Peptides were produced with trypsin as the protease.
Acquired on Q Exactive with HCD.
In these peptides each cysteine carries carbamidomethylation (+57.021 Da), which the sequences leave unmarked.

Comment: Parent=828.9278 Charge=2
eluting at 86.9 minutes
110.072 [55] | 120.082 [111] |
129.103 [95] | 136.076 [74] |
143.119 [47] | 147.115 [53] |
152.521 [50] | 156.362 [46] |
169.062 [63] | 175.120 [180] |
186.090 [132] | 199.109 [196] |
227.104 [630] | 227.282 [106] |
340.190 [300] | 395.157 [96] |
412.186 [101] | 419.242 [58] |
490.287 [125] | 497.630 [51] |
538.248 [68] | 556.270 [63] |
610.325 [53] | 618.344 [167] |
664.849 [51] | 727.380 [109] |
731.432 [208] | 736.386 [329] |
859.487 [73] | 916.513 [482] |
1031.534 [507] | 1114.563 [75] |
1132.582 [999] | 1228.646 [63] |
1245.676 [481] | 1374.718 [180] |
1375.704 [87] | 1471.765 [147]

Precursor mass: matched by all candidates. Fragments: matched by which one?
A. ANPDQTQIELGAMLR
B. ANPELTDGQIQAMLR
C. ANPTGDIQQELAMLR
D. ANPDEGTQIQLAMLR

B
b and y ion matches: 7 for A, 15 for B, 7 for C and 8 for D.

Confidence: 99%
Assignments:
175.120 y1
419.242 y3
490.287 y4
618.344 y5
731.432 y6
859.487 y7
916.513 y8
1031.534 y9
1132.582 y10
1245.676 y11
1374.718 y12
1471.765 y13
736.386 y13^2
186.090 b2
412.186 b4
1114.563 y10-18
1228.646 y11-17
727.380 y13-18^2
169.062 b2-17
395.157 b4-17
199.109 int. PE-28
227.104 int. PE
340.190 int. PEL